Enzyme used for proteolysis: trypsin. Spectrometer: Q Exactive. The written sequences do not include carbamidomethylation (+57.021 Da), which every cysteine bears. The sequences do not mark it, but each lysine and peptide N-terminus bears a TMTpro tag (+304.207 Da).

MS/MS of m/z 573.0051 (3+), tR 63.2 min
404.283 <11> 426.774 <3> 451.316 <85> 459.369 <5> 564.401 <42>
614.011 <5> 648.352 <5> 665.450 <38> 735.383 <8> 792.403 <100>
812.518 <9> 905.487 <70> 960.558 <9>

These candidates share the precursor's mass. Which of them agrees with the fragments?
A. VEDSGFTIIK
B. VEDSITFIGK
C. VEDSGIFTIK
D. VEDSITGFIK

VEDSGIFTIK, option C.

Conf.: near certain
Explained peaks:
b1: 404.283
y1: 451.316
y2: 564.401
b3: 648.352
y3: 665.450
b4: 735.383
b5: 792.403
y4: 812.518
b6: 905.487